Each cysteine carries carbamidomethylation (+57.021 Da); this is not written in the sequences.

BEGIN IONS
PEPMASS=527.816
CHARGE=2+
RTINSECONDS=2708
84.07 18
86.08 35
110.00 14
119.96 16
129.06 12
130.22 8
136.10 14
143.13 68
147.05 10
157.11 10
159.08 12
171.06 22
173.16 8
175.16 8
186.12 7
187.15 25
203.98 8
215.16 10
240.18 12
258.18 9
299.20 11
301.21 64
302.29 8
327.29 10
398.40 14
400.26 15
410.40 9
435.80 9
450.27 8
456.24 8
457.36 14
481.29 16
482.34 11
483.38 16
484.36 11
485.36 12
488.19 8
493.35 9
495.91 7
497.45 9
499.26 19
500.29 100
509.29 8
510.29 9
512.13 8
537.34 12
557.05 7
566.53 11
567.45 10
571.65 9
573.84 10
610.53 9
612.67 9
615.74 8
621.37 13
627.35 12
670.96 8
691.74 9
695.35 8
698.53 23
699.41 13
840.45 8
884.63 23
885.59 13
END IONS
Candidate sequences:
1. AVSVANIVPGK (confidence 99%)
PTMs: none
Elemental formula: C47H83N13O14
Calculated monoisotopic mass: 1053.6182 Da
Explained intensity: 39%
Backbone bonds with an ion: 8 of 10
From protein: RNA pseudouridine synthase superfamily protein (TGME49_306660, S8EVM2)
Observed mass: 1053.617 Da
Order not shown by the fragments: A1-V2, N6-I7
Peaks accounted for: Imm-L/I 86.08, y1-H2O 129.06, a2 143.13, y1 147.05, b2 171.06, y2-H2O 186.12, y2-NH3 187.15, y2 203.98, b3-H2O 240.18, b3 258.18, y3 301.21, y4 400.26, y6 627.35, y7 698.53, y7 isotope 699.41, y9 884.63, y9 isotope 885.59

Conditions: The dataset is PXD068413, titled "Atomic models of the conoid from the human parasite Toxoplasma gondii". The sample was obtained from Toxoplasma gondii. Proteins were proteolysed with trypsin. Instrument: Orbitrap Eclipse. Expect fragment mass errors of up to 0.5 m/z.